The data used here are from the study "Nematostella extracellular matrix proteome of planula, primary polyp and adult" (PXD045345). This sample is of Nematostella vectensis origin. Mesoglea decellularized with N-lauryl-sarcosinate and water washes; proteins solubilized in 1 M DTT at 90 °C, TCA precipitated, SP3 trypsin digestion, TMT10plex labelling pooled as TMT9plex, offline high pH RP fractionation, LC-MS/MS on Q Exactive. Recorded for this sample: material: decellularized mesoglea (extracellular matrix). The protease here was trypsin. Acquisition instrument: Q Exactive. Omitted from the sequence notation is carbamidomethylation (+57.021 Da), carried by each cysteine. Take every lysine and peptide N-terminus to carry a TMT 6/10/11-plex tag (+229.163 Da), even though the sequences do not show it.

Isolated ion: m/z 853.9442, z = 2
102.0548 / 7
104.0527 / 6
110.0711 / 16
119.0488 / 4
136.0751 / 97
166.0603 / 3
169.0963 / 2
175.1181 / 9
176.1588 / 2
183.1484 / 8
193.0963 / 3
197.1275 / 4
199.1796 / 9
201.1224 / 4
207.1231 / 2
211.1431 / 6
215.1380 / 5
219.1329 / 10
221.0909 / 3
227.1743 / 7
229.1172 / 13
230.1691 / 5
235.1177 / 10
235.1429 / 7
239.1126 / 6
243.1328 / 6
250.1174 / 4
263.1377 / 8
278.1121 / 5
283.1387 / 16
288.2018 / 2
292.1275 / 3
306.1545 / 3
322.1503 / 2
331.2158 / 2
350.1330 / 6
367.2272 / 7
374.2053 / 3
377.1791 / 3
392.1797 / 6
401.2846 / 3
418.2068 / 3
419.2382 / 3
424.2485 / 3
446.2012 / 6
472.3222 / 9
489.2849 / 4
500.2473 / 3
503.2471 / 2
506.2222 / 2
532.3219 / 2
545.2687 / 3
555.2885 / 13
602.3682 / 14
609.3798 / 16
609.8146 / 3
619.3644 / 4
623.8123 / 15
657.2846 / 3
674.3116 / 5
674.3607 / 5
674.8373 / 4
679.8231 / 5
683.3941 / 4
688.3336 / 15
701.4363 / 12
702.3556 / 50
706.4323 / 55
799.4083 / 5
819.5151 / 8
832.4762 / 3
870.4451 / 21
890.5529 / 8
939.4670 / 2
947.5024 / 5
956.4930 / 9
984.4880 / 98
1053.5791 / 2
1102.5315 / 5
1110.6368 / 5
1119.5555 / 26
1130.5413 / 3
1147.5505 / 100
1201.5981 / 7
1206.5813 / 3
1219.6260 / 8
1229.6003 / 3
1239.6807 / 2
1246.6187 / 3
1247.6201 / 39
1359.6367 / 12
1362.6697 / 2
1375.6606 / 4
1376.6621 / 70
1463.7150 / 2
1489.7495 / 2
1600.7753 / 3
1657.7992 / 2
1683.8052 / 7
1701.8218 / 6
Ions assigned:
102.0548  E immonium
104.0527  M immonium
110.0711  H immonium
136.0751  Y immonium
169.0963  internal PA
199.1796  internal II-28
201.1224  y2-18
215.1380  internal EI-28
219.1329  y2
227.1743  internal II
229.1172  internal VE
230.1691  whole tag
235.1429  internal YV-28
243.1328  internal EI
250.1174  internal NY-28
263.1377  internal YV
278.1121  internal NY
283.1387  internal PAN
367.2272  b1
377.1791  internal NYV
392.1797  internal YVE
424.2485  b2
446.2012  internal PANY
506.2222  internal NYVE
545.2687  internal PANYV
555.2885  b3
623.8123  b9^2
674.3116  internal PANYVE
674.3607  a4
679.8231  b10-17^2
688.3336  b10^2
702.3556  b4
799.4083  b5
870.4451  b6
956.4930  a7
984.4880  b7
1119.5555  a8
1147.5505  b8
1229.6003  b9-17
1246.6187  b9
1375.6606  b10
Likeliest peptide: HGMFPANYVEIIS [almost certain]
Precursor mass error: +2.2 ppm
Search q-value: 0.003
Measured neutral mass: 1705.874 Da